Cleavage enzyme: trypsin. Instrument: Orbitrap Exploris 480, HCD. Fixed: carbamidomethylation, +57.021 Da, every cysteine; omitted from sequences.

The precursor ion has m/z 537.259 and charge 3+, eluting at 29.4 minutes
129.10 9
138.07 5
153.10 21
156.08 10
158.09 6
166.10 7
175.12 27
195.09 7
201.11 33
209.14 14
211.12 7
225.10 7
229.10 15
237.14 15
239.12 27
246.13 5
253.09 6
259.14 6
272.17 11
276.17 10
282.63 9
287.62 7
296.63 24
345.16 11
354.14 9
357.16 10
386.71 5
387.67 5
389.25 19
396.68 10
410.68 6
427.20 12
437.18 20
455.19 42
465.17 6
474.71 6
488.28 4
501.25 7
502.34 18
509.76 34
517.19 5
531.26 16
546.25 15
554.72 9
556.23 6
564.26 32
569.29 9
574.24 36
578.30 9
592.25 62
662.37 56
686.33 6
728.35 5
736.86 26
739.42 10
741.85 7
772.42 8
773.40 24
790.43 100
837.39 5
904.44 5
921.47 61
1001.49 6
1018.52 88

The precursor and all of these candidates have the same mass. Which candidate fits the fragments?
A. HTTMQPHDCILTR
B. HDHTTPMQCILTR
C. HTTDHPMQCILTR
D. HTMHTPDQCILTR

C; HTTDHPMQCILTR.

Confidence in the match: near certain, 99%
Fragment matches: 175.12 y1, 276.17 y2, 389.25 y3, 502.34 y4, 662.37 y5, 790.43 y6, 921.47 y7, 1018.52 y8, 509.76 y8++, 578.30 y9++, 686.33 y11++, 736.86 y12++, 239.12 b2, 455.19 b4, 592.25 b5, 296.63 b5++, 345.16 b6++, 410.68 b7++, 474.71 b8++, 554.72 b9++, 158.09 y1-NH3, 259.14 y2-NH3, 772.42 y6-H2O, 773.40 y6-NH3, 386.71 y6-H2O++, 904.44 y7-NH3, 1001.49 y8-NH3, 501.25 y8-NH3++, 569.29 y9-H2O++, 728.35 y12-NH3++, 437.18 b4-H2O, 574.24 b5-H2O, 287.62 b5-H2O++, 211.12 a2, 427.20 a4, 564.26 a5, 531.26 prec-H2O+++, 201.11 internal-PM-CO, 225.10 internal-DH-CO, 229.10 internal-PM, 253.09 internal-DH, 354.14 internal-TDH, 357.16 internal-PMQ, 517.19 internal-PMQC